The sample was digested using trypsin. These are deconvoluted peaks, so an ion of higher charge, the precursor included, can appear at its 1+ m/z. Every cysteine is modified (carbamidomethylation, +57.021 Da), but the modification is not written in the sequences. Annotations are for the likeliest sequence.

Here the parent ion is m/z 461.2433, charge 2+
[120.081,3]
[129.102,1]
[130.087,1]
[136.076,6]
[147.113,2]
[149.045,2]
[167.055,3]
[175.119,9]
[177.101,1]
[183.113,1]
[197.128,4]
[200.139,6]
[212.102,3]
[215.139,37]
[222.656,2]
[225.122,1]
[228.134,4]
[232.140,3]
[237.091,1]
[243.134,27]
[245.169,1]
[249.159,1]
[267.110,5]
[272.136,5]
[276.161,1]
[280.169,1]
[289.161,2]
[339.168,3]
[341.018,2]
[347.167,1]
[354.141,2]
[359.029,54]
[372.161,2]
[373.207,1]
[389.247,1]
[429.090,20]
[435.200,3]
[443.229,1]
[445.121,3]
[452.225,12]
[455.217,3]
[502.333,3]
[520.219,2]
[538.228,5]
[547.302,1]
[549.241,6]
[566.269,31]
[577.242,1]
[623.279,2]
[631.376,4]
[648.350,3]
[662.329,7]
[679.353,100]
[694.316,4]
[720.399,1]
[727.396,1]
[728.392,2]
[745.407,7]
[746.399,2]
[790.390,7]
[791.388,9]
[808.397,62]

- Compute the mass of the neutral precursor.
  With 1.00728 as the proton mass, (m/z − 1.00728) × 2 = 920.472 Da.

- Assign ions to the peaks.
  175.119 [y1], 289.161 [y2], 452.225 [y3], 566.269 [y4], 679.353 [y5], 808.397 [y6], 243.134 [b2], 272.136 [y2-NH3], 435.200 [y3-NH3], 549.241 [y4-NH3], 662.329 [y5-NH3], 790.390 [y6-H2O], 225.122 [b2-H2O], 215.139 [a2], 200.139 [LN-CO internal], 228.134 [LN internal], 136.076 [immonium Y]

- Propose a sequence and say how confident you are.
  IELNYNR (99%)

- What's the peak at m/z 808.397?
  mz=808.397; ion=y6; description=the last 6 residues (ELNYNR), charge 1+

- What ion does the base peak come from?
  The signal at m/z 679.353 corresponds to y5, namely the last 5 residues (LNYNR), charge 1+.